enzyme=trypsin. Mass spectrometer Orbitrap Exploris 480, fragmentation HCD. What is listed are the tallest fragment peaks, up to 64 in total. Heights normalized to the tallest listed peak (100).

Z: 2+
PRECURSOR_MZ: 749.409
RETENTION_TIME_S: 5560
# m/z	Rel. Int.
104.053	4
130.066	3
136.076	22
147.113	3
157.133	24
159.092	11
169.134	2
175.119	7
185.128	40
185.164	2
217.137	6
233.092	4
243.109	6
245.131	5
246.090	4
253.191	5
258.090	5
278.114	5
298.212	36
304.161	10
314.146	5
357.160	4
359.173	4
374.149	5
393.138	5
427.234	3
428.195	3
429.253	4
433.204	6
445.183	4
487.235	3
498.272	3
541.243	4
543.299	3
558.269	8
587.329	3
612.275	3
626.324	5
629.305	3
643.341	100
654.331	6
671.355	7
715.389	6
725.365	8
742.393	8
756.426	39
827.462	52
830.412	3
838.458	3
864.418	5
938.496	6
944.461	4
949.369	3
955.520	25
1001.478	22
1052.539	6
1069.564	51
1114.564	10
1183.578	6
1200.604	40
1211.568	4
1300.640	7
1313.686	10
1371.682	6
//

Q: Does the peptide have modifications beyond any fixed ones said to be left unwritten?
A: No, none.

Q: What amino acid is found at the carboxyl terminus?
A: R (arginine).

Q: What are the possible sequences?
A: AIIMNQALPIEER, probability 99%

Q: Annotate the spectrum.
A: 104.053 (imm(M)), 157.133 (a2), 175.119 (y1), 185.128 (b2), 217.137 (int(IM-CO)), 243.109 (int(NQ)), 245.131 (int(IM)), 246.090 (int(MN)), 298.212 (b3), 304.161 (y2), 314.146 (int(NQA)), 359.173 (int(IMN)), 374.149 (int(MNQ)), 429.253 (b4), 433.204 (y3), 445.183 (int(MNQA)), 487.235 (int(IMNQ)), 543.299 (b5), 643.341 (y5), 654.331 (b6-NH3), 671.355 (b6), 725.365 (b7-NH3), 742.393 (b7), 756.426 (y6), 827.462 (y7), 938.496 (y8-NH3), 955.520 (y8), 1052.539 (y9-NH3), 1069.564 (y9), 1183.578 (y10-NH3), 1200.604 (y10), 1313.686 (y11)
Likely also present: YNDEPC(+57.02)VAWLGNDGAGHFVK/3 at m/z 750.34, with 147.113 (y1), 278.114 (b2), 393.138 (b3), 587.329 (y5), 715.389 (y7), 830.412 (y8), 944.461 (y9), 949.369 (b8), 1001.478 (y10), 1114.564 (y11), 1300.640 (y12), 1371.682 (y13)